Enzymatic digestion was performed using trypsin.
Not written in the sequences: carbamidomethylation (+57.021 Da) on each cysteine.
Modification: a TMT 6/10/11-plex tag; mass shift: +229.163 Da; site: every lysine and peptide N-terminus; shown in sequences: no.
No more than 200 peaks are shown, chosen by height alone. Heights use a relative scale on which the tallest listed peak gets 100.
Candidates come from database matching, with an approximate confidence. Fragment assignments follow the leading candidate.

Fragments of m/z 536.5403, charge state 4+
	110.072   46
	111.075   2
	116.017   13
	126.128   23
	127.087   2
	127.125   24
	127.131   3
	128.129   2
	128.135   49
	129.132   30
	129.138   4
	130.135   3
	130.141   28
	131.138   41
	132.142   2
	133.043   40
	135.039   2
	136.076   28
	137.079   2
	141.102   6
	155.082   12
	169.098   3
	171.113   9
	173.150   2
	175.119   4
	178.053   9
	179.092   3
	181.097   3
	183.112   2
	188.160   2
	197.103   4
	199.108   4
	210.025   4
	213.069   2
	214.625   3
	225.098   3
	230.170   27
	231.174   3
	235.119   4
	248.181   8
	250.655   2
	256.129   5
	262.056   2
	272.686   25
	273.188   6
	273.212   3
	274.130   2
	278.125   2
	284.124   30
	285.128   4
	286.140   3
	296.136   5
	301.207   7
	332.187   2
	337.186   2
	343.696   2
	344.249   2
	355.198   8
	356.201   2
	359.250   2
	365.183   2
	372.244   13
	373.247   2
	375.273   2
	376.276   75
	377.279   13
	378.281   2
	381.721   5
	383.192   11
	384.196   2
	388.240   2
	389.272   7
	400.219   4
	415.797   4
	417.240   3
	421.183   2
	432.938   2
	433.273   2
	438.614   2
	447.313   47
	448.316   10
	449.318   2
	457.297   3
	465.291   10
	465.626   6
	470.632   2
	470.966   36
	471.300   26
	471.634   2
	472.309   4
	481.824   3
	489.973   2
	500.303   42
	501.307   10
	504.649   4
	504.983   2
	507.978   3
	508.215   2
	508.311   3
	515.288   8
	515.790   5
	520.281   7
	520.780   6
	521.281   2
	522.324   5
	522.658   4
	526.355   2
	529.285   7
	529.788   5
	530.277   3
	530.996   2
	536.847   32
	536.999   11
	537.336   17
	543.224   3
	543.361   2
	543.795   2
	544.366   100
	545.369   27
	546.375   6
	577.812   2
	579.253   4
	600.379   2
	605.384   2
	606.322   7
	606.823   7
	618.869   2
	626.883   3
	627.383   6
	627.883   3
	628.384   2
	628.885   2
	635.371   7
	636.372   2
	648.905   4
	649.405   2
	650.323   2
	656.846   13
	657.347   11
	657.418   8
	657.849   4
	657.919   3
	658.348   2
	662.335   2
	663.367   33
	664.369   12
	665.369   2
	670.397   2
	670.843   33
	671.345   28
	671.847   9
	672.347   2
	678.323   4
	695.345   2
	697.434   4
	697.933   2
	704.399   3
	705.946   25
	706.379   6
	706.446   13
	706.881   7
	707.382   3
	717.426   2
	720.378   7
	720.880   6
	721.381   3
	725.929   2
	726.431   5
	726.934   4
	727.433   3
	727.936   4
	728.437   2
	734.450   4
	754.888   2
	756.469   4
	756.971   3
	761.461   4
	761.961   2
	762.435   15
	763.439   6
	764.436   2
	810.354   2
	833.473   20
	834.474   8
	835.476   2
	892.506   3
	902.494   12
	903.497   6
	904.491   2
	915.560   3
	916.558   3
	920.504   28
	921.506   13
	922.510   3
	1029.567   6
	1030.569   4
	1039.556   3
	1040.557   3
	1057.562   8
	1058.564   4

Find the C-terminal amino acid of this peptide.
K, lysine.

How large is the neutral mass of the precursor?
Mass (neutral) 2142.132 Da, computed as (m/z − 1.00728) × 4.

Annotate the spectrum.
376.28 is y1 +K, 447.31 is y2 +A, 544.37 is y3 +P, 272.69 is y3++, 704.40 is y4 +C, 543.80 is y8++, 301.21 is b1 +A, 372.24 is b2 +A, 500.30 is b3 +Q, 663.37 is b4 +Y, 762.44 is b5 +V, 833.47 is b6 +A, 920.50 is b7 +S, 1057.56 is b8 +H, 529.29 is b8++, 577.81 is b9++ +P, 606.32 is b10++ +G, 670.84 is b11++ +E, 720.38 is b12++ +V, 359.25 is y1-NH3, 526.36 is y3-H2O, 902.49 is b7-H2O, 1039.56 is b8-H2O, 520.28 is b8-H2O++, 662.34 is b11-NH3++, 273.21 is a1, 344.25 is a2, 635.37 is a4, 892.51 is a7, 1029.57 is a8, 127.09 is internal-PG-CO, 141.10 is internal-PA-CO, 155.08 is internal-PG, 169.10 is internal-PA, 171.11 is internal-VA, 197.10 is internal-SH-CO, 225.10 is internal-SH, 235.12 is internal-HP, 278.13 is internal-ASH-H2O, 284.12 is internal-PGE, 286.14 is internal-GEV, 296.14 is internal-ASH, 383.19 is internal-PGEV, 421.18 is internal-HPGE, 543.22 is internal-PGEVC, 110.07 is imm(H), 133.04 is imm(C(cam)), 136.08 is imm(Y), 230.17 is intact tag, 126.13 is reporter ion, 127.13 is reporter ion, 127.13 is reporter ion, 128.13 is reporter ion, 128.14 is reporter ion, 129.13 is reporter ion, 129.14 is reporter ion, 130.14 is reporter ion, 130.14 is reporter ion, 131.14 is reporter ion, 111.08 is imm(H) isotope, 132.14 is reporter ion isotope, 137.08 is imm(Y) isotope, 231.17 is intact tag isotope, 273.19 is y3++ isotope, 285.13 is internal-PGE isotope, 373.25 is b2 isotope, 377.28 is y1 isotope, 378.28 is y1 2nd isotope, 384.20 is internal-PGEV isotope, 448.32 is y2 isotope, 449.32 is y2 2nd isotope, 501.31 is b3 isotope, 520.78 is b8-H2O++ isotope, 521.28 is b8-H2O++ 2nd isotope, 529.79 is b8++ isotope, 545.37 is y3 isotope, 546.38 is y3 2nd isotope, 606.82 is b10++ isotope, 636.37 is a4 isotope, 664.37 is b4 isotope, 665.37 is b4 2nd isotope, 671.35 is b11++ isotope, 671.85 is b11++ 2nd isotope, 672.35 is b11++ 3rd isotope, 720.88 is b12++ isotope, 721.38 is b12++ 2nd isotope, 763.44 is b5 isotope, 764.44 is b5 2nd isotope, 834.47 is b6 isotope, 835.48 is b6 2nd isotope, 903.50 is b7-H2O isotope, 921.51 is b7 isotope, 922.51 is b7 2nd isotope, 1030.57 is a8 isotope, 1040.56 is b8-H2O isotope, 1058.56 is b8 isotope

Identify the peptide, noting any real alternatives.
AAQYVASHPGEVCPAK
ID confidence: 99%

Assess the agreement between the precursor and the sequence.
m/z (calc) = 536.5397; error = +1.1 ppm.